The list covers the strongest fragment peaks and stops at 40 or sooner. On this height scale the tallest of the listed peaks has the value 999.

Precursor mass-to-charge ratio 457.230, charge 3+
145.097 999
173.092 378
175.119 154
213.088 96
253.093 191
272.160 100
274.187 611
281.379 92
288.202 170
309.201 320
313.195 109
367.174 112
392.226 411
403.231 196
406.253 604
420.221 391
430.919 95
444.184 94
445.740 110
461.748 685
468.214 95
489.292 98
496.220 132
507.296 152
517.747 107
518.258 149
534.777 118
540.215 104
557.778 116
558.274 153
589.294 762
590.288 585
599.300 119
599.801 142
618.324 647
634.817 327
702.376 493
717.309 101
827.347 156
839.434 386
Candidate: TAETQHIADQ[Deamidated]VR, probability 99%
Chemical formula: C56H92N18O22; Species: Homo sapiens
Assigned peaks:
- y1, 175.119
- y2, 274.187
- y3, 403.231
- y4, 518.258
- y5, 589.294
- y6, 702.376
- y7, 839.434
- y7(2+), 420.221
- y9(2+), 534.777
- y10(2+), 599.300
- y11(2+), 634.817
- b2, 173.092
- y10-18(2+), 590.288
- a2, 145.097
- int(TQH), 367.174
- y10(2+) M+1, 599.801

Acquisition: Sampled organism(s): Homo sapiens. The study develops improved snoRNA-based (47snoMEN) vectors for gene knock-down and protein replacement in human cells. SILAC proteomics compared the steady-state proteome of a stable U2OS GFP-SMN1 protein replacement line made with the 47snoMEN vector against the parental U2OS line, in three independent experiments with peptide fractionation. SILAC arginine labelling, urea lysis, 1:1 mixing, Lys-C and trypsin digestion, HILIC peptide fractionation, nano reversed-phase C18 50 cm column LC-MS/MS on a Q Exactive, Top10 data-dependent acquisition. Sample details: strain: U2OS; material: whole cell lysate; method: SILAC (light vs heavy arginine), Q Exactive Top10 DDA. Note that fragmentation was by HCD.